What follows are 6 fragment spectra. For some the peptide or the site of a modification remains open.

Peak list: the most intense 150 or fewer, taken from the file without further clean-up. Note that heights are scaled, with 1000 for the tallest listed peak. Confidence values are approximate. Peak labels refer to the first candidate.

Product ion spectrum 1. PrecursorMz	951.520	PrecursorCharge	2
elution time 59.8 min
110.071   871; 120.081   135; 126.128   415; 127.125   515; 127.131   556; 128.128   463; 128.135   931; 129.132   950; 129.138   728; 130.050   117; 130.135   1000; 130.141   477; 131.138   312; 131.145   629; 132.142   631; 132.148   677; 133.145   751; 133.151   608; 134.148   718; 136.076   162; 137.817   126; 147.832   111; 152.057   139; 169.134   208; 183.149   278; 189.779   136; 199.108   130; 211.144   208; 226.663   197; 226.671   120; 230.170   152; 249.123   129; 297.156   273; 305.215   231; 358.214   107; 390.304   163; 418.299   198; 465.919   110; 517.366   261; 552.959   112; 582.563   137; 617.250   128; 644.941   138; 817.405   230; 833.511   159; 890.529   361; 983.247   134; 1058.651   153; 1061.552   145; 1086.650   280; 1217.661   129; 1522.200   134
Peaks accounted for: tag reporter (130.135), tag reporter (129.132), tag reporter (128.135), immonium H (110.071), tag reporter (133.145), tag reporter (129.138), tag reporter (134.148), tag reporter (132.148), tag reporter (132.142), tag reporter (131.145), tag reporter (133.151), tag reporter (127.131), tag reporter (127.125), tag reporter (130.141), tag reporter (128.128), tag reporter (126.128), b6 (890.529), tag reporter (131.138), b8 (1086.650), b2 (517.366), intact tag (305.215), b1 (418.299), a1 (390.304), b5 (833.511), a8 (1058.651), immonium F (120.081), internal-PIF (358.214)
Interpretation: [TMTpro]-LVSQTGPVHAPIFTM - 70%

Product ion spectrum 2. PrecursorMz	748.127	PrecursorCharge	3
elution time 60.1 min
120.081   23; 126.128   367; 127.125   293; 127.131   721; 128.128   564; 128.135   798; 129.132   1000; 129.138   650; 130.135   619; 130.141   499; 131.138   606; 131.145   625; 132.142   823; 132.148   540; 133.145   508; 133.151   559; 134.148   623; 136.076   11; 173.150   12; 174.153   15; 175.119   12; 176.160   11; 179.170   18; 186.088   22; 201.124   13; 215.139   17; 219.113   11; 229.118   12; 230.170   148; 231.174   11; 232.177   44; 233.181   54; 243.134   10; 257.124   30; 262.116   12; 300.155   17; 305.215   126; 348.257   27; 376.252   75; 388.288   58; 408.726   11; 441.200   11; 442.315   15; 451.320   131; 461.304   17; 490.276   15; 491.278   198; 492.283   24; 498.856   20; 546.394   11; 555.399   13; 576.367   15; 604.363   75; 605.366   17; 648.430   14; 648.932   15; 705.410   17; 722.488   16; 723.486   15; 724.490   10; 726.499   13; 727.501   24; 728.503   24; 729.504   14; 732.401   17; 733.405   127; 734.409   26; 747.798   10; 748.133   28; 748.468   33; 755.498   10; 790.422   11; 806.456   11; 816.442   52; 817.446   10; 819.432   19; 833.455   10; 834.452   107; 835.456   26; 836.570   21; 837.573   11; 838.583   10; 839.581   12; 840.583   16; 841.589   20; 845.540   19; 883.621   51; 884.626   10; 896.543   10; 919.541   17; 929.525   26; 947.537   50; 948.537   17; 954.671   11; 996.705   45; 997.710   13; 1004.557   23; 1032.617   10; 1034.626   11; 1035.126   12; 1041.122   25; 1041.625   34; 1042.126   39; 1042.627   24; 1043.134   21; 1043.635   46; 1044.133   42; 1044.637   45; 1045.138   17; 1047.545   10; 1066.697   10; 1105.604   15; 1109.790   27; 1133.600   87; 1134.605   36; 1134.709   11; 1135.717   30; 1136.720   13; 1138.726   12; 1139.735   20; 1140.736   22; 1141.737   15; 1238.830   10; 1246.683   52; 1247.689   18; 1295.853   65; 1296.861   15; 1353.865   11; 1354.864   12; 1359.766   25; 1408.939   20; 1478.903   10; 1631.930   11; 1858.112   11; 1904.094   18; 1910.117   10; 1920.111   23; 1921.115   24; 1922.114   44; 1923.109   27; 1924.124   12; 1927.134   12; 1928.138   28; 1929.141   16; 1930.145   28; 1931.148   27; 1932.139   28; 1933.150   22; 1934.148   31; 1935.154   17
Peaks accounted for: tag reporter (129.132), tag reporter (132.142), tag reporter (128.135), tag reporter (127.131), tag reporter (129.138), tag reporter (131.145), tag reporter (134.148), tag reporter (130.135), tag reporter (131.138), tag reporter (128.128), tag reporter (133.151), tag reporter (132.148), tag reporter (133.145), tag reporter (130.141), tag reporter (126.128), tag reporter (127.125), b2 (491.278), y1 (451.320), b4 (733.405), intact tag (305.215), b5 (834.452), b8 (1133.600), b3 (604.363), b1 (376.252), y6 (1295.853), b5-H2O (816.442), b9 (1246.683), y2 (883.621), b6 (947.537), y3 (996.705), b8 13C (1134.605), precursor+++ 13C (748.468), precursor+++ (748.133), y4 (1109.790), a1 (348.257), b6-H2O (929.525), b4 13C (734.409), b5 13C (835.456), b10 (1359.766), b2 13C (492.283), b7 (1004.557), y3++ (498.856), y7 (1408.939), b9 13C (1247.689), b6 13C (948.537), internal-TI (215.139), a4 (705.410), a6 (919.541), b3 13C (605.366), internal-IGE (300.155), y6 13C (1296.861), a3 (576.367), y2++ (442.315), a8 (1105.604), y6++ 13C (648.932), y6++ (648.430), internal-DI-CO (201.124), y4++ (555.399), y3 13C (997.710), internal-DI (229.118), a5 (806.456), internal-LK[TMTpro] (546.394), y2 13C (884.626), y5 (1238.830), internal-IE (243.134), b11++ (896.543), y8++ (755.498), b5-H2O 13C (817.446)
Interpretation: [TMTpro]-ADIETIGEILK[TMTpro]K[TMTpro] - 99%
PTMs: a TMTpro tag on the N-terminus, a TMTpro tag on K11 and a TMTpro tag on K12 | Molecular formula: C83[13C]21H179N17[15N]6O29 | Matched intensity: 87% | Protein match: Heterogeneous nuclear ribonucleoprotein K (HNRNPK, P61978) | Specificity: one end was not made by the enzyme

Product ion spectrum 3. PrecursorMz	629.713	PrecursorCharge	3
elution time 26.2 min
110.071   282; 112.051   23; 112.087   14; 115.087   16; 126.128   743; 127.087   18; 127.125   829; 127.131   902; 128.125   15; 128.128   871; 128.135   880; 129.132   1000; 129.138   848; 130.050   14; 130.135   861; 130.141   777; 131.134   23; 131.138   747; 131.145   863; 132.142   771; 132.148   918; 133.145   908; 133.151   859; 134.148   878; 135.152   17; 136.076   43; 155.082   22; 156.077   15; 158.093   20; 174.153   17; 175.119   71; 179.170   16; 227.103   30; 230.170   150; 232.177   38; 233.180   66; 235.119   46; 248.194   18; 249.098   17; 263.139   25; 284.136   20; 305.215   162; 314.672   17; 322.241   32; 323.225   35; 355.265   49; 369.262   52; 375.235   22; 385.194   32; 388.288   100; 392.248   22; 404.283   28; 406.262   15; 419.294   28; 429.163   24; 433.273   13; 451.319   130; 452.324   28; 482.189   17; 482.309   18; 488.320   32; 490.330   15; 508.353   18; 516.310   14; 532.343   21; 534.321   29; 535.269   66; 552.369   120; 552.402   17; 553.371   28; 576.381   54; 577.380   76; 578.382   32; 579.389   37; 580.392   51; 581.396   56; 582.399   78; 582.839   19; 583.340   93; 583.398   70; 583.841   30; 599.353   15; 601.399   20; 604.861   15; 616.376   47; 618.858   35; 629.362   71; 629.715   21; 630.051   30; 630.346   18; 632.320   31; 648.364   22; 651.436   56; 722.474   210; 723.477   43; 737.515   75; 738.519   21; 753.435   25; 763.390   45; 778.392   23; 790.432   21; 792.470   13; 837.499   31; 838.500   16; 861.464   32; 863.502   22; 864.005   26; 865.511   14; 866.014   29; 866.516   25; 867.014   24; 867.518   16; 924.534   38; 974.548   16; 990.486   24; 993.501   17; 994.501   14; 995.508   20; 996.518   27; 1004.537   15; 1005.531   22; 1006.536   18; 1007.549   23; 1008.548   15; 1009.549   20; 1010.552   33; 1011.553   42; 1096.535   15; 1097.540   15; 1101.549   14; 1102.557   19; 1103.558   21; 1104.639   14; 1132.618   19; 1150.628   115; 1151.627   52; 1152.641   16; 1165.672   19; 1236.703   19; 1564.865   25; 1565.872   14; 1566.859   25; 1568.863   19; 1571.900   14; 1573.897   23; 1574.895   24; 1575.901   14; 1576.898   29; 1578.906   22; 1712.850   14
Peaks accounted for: tag reporter (129.132), tag reporter (132.148), tag reporter (133.145), tag reporter (127.131), tag reporter (128.135), tag reporter (134.148), tag reporter (128.128), tag reporter (131.145), tag reporter (130.135), tag reporter (133.151), tag reporter (129.138), tag reporter (127.125), tag reporter (130.141), tag reporter (132.142), tag reporter (131.138), tag reporter (126.128), y4 (722.474), intact tag (305.215), y1 (451.319), y2 (552.369), y8 (1150.628), b5++ (583.340), b1 (737.515), y3 (651.436), b1++ (369.262), y8 13C (1151.627), y4 13C (723.477), y6 (924.534), b6++ (618.858), y5 (837.499), precursor+++ 13C (630.051), b5++ 13C (583.841), y1 13C (452.324), y2 13C (553.371), internal-PESN[Deamidated] (429.163), tag reporter (131.134), b1 13C (738.519), precursor+++ (629.715), b6 (1236.703), b5 (1165.672), y8-H2O (1132.618), b3++ (482.309), tag reporter (135.152), y5 13C (838.500), tag reporter (128.125)
Interpretation: [TMTpro]-K[TMTpro]PESN[Deamidated]AVTK[TMTpro] - 99%
PTMs: a TMTpro tag on the N-terminus, a TMTpro tag on K1, deamidation on N5 and a TMTpro tag on K9 | Molecular formula: C65[13C]21H146N14[15N]6O25 | Matched intensity: 82% | Protein match: Microtubule-associated protein 4 (MAP4, P27816)

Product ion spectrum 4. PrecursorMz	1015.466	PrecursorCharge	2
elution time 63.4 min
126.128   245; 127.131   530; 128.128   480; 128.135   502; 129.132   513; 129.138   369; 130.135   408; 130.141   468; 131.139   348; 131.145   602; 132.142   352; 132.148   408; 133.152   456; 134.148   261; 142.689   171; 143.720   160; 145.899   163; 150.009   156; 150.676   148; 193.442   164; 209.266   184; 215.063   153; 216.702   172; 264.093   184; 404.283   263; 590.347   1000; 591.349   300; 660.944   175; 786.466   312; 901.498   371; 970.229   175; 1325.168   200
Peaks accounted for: b3 (590.347), tag reporter (131.145), tag reporter (127.131), tag reporter (129.132), tag reporter (128.135), tag reporter (128.128), tag reporter (130.141), tag reporter (133.152), tag reporter (130.135), tag reporter (132.148), b6 (901.498), tag reporter (129.138), tag reporter (132.142), tag reporter (131.139), b5 (786.466), b3 13C (591.349), b1 (404.283), tag reporter (134.148), tag reporter (126.128)
Interpretation: [TMTpro]-VADPVDSSNLDTC[Methylthio]GSIS - 90%
PTMs: a TMTpro tag on the N-terminus and methylthio (MMTS) blocking on C13 | Molecular formula: C76[13C]7H137N19[15N]2O33S2 | Matched intensity: 79% | Protein match: TP53-binding protein 1 (TP53BP1, Q12888) | Specificity: one end was not made by the enzyme

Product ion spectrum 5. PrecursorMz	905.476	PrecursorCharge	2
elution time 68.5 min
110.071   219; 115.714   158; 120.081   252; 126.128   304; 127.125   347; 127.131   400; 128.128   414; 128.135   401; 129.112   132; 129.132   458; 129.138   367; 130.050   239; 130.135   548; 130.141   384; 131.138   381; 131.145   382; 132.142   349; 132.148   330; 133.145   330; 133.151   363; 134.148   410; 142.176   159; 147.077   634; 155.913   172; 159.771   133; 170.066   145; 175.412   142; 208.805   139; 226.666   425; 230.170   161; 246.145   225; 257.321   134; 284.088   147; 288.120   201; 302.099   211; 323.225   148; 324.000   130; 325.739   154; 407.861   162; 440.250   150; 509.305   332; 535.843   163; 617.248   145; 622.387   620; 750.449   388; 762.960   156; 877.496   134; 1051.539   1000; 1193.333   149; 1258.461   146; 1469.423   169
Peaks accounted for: b7 (1051.539), y1 (147.077), b3 (622.387), tag reporter (130.135), tag reporter (129.132), tag reporter (128.128), tag reporter (134.148), tag reporter (128.135), tag reporter (127.131), b4 (750.449), tag reporter (130.141), tag reporter (131.145), tag reporter (131.138), tag reporter (129.138), tag reporter (133.151), tag reporter (132.142), tag reporter (127.125), b2 (509.305), tag reporter (132.148), tag reporter (133.145), tag reporter (126.128), immonium F (120.081), y2 (246.145), internal-EGD (302.099), internal-SAE (288.120), internal-EGD-H2O (284.088)
Interpretation: [TMTpro]-GFLQEGDLISAEVQ - 90%
PTMs: a TMTpro tag on the N-terminus | Molecular formula: C74[13C]7H129N17[15N]2O27 | Matched intensity: 71% | Protein match: Exosome complex component RRP4 (EXOSC2, Q13868) | Specificity: one end was not made by the enzyme

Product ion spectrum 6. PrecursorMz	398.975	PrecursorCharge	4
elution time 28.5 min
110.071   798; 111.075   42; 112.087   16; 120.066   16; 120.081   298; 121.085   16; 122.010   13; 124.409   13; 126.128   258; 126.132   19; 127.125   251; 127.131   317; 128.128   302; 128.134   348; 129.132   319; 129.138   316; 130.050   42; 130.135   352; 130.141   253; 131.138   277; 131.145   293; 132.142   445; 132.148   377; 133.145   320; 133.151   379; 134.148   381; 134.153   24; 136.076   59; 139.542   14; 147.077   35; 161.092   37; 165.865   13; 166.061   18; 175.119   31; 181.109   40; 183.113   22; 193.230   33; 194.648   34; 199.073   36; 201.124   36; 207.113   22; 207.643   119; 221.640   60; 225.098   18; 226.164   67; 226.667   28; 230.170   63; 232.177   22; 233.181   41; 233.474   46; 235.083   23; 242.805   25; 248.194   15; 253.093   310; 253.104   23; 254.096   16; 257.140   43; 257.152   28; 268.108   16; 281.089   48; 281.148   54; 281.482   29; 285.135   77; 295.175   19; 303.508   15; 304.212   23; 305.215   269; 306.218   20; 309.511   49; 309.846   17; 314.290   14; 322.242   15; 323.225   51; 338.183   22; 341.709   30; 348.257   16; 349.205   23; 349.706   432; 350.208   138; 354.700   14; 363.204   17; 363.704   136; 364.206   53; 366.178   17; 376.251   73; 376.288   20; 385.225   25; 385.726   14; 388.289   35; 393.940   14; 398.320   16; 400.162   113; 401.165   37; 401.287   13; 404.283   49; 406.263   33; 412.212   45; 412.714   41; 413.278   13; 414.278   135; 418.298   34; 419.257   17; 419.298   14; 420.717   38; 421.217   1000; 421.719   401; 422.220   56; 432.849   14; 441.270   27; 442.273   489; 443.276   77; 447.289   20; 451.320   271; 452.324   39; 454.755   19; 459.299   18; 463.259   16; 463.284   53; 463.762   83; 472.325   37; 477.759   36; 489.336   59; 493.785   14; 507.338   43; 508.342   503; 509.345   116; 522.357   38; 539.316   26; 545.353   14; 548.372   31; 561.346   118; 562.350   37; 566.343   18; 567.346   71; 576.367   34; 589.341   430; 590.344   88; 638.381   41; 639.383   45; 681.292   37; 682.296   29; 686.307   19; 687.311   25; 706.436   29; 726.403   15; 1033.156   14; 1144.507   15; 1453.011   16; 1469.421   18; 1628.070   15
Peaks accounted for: b4++ (421.217), immonium H (110.071), y2 (508.342), b1 (442.273), tag reporter (132.142), b2 (589.341), b4++ 13C (421.719), tag reporter (134.148), tag reporter (133.151), tag reporter (132.148), tag reporter (130.135), tag reporter (128.134), tag reporter (133.145), tag reporter (129.132), tag reporter (127.131), tag reporter (129.138), internal-HD (253.093), tag reporter (128.128), immonium F (120.081), tag reporter (131.145), tag reporter (131.138), y1 (451.320), intact tag (305.215), tag reporter (126.128), tag reporter (130.141), tag reporter (127.125), b3++ (363.704), a1 (414.278), a2 (561.346), y2 13C (509.345), internal-FHD (400.162), b2 13C (590.344), b1 13C (443.276), internal-FH (285.135), y1++ (226.164), b1++ (221.640), b4++ 13C2 (422.220), b4+++ (281.148), b3++ 13C (364.206), y3 (639.383), b4-H2O++ (412.212), internal-FH-CO (257.140), immonium H 13C (111.075), b4-H2O++ 13C (412.714), y1 13C (452.324), a2 13C (562.350), internal-FHD 13C (401.165), b5++ (477.759), b4+++ 13C (281.482), y1++ 13C (226.667), b3+++ (242.805), tag reporter (134.153), intact tag 13C (306.218), b2++ (295.175), tag reporter (126.132), internal-HD-CO (225.098), internal-HDI (366.178), internal-HD 13C (254.096), immonium F 13C (121.085), b3 (726.403), b3-H2O++ (354.700)
Interpretation: [TMTpro]-HFHDIMGK[TMTpro] - 99%
PTMs: a TMTpro tag on the N-terminus and a TMTpro tag on K8 | Molecular formula: C60[13C]14H115N15[15N]4O17S | Matched intensity: 79% | Protein match: DAZ-associated protein 1 (DAZAP1, Q96EP5) | Specificity: one end was not made by the enzyme

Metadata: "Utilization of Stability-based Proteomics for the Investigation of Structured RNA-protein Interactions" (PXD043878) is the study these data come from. Sample organism: Homo sapiens. Recorded for this sample: strain: LNCaP; material: nuclear lysate. The proteins had been digested by trypsin. Mass spectrometer: Orbitrap Exploris 480. Fragmentation method: HCD.